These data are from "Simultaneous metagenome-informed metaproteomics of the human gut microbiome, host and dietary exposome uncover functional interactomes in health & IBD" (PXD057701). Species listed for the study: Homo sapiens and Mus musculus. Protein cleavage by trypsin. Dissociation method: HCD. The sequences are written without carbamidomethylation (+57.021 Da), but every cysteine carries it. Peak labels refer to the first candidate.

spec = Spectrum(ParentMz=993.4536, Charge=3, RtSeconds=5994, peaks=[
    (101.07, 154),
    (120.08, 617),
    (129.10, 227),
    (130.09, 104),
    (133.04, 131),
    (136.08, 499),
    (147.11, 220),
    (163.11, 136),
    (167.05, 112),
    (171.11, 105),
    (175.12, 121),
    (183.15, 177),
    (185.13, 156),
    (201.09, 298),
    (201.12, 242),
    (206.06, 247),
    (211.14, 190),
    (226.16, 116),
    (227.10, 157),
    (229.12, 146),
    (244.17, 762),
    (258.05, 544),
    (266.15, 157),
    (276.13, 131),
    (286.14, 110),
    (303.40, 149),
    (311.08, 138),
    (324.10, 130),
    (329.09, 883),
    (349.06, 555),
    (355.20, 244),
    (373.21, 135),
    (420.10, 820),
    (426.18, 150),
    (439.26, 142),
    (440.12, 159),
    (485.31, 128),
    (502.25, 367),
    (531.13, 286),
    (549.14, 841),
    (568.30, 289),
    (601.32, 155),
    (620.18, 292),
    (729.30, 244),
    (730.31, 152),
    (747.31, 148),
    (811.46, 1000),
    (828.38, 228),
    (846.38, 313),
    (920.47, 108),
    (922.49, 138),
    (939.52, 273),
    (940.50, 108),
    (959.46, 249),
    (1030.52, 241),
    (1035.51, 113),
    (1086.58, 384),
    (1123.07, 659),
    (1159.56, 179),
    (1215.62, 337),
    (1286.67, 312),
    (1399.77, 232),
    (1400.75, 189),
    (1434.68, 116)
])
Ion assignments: 101.07 [immonium Q], 120.08 [immonium F], 129.10 [y1-H2O], 130.09 [y1-NH3], 133.04 [immonium C(cam)], 136.08 [immonium Y], 147.11 [y1], 183.15 [PL-CO internal], 185.13 [LA internal], 201.09 [AE internal], 201.12 [TV internal], 211.14 [PL internal], 226.16 [y2-H2O], 227.10 [EP internal], 229.12 [VE internal], 244.17 [y2], 266.15 [PPA internal], 276.13 [FQ internal], 324.10 [CY internal], 349.06 [b2], 355.20 [y3-H2O], 373.21 [y3], 420.10 [b3], 426.18 [PPAC internal], 439.26 [PLVE internal], 502.25 [y4], 531.13 [b4-H2O], 549.14 [b4], 568.30 [PLVEE internal], 601.32 [y5], 620.18 [b5], 811.46 [y7], 922.49 [y8-NH3], 939.52 [y8], 1086.58 [y9], 1123.07 [y20²⁺], 1215.62 [y10], 1286.67 [y11], 1399.77 [y12]
Sequence: (fo)-CCAEANPPACYGTVLAEFQPLVEEPK, probability 90%
Modifications: formylation on the N-terminus | Elemental formula: C129H196N32O43S3 | Calculated monoisotopic mass: 2977.3296 Da | Precursor error: +3.1 ppm | Matched intensity: 70% | Bond coverage: 16 of 25 | Taxon: Mus musculus | Neutral mass: 2977.339 Da | Order taken from the database: C1-C2, P7-V14, P20-L21